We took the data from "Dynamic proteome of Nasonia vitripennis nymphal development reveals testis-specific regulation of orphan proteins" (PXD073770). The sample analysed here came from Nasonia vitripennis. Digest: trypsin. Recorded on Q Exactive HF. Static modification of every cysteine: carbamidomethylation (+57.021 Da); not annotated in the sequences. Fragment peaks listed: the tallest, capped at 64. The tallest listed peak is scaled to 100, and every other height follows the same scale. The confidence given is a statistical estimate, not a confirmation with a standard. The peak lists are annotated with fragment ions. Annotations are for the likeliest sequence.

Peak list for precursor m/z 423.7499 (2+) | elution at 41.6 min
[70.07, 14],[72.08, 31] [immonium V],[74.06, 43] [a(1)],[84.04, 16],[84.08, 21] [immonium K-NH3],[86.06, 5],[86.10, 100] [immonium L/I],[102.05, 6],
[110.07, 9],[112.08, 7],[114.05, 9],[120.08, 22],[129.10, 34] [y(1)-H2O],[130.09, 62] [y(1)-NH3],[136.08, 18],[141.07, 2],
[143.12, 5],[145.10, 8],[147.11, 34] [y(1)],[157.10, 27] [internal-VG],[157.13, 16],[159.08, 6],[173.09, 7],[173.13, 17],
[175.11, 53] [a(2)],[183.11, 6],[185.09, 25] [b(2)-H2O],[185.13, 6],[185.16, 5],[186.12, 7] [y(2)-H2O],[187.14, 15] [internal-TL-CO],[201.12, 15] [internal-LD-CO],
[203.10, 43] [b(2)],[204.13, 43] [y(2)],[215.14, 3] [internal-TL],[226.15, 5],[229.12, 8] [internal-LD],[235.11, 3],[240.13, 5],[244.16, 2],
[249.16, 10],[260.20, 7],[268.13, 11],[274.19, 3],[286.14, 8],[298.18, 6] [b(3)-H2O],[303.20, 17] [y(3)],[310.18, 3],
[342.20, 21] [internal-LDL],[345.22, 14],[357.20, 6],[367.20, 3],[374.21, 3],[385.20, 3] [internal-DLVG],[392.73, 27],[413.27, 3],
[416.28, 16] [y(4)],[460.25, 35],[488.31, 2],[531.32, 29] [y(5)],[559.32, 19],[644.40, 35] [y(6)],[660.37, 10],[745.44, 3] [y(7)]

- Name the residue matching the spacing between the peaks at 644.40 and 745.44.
  Subtraction gives 101.04, which matches the residue mass of threonine (T) (101.05).

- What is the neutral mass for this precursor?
  The value is 845.485 Da, the product of (m/z − 1.00728) and 2.

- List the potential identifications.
  TTLDLVGK [99%]

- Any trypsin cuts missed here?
  Count: 0.

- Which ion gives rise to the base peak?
  m/z 86.10: immonium L/I, the immonium ion of leucine or isoleucine.